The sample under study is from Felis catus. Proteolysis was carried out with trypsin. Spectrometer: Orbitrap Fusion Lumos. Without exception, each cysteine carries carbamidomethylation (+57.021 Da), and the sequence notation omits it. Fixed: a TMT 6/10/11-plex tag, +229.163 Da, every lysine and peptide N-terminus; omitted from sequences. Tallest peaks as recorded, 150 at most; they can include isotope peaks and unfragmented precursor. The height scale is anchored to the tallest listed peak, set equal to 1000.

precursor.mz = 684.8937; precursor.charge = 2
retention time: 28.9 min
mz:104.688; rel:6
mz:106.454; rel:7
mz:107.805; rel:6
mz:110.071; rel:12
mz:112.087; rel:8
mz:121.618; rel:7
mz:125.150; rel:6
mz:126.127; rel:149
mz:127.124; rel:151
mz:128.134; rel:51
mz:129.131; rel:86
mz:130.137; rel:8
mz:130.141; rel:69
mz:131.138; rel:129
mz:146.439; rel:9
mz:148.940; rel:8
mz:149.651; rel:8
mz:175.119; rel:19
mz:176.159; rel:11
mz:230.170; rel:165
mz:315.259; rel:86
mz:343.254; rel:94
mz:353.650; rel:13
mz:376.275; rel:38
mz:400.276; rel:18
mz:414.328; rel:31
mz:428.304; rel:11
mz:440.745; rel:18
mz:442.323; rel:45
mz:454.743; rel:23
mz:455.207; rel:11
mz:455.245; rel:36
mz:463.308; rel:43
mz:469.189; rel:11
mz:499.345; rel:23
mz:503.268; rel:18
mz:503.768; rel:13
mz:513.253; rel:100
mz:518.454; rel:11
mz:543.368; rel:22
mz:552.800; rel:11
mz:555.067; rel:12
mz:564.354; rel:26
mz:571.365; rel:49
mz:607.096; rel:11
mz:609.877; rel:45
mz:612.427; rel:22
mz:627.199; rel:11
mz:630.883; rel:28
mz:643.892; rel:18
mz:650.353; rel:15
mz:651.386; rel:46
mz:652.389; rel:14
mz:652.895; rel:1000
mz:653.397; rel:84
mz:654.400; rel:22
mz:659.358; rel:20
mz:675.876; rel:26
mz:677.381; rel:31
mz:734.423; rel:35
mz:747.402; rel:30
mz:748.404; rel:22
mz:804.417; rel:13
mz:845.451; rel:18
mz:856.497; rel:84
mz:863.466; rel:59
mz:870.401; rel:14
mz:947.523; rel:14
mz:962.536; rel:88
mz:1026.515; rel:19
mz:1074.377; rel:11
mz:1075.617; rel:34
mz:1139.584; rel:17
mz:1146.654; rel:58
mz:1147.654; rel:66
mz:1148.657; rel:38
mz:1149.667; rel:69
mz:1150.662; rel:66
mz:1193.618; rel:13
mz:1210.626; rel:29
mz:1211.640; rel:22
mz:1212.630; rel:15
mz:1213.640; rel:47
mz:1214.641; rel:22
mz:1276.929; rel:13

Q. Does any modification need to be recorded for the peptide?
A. Yes, this peptide carries oxidation on M4.

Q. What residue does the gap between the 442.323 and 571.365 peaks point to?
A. The difference is 129.042, which corresponds to glutamate (E), residue mass 129.043.

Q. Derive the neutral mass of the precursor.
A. 1367.773 Da [(m/z − 1.00728) × 2].

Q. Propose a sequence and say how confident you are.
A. IVEM[+15.9949]STSK 0.99

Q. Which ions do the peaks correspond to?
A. 652.895 [precursor-CH4SO(2+)]; 230.170 [whole tag]; 127.124 [reporter ion]; 126.127 [reporter ion]; 131.138 [reporter ion]; 343.254 [b1]; 962.536 [y7-CH4SO]; 315.259 [a1]; 129.131 [reporter ion]; 653.397 [precursor-CH4SO(2+) isotope]; 130.141 [reporter ion]; 863.466 [y6-CH4SO]; 128.134 [reporter ion]; 571.365 [b3]; 651.386 [y4]; 442.323 [b2]; 463.308 [y2]; 376.275 [y1]; 734.423 [y5-CH4SO]; 414.328 [a2]; 564.354 [y3]; 654.400 [b4-CH4SO]; 543.368 [a3]; 652.389 [y4 isotope]; 130.137 [reporter ion]
Probable second peptide in the scan: LGVIEDHSNR/2 at m/z 684.88, with 175.119 [y1]; 400.276 [b2]; 499.345 [b3]; 513.253 [y4]; 612.427 [b4]; 856.497 [b6]; 870.401 [y7]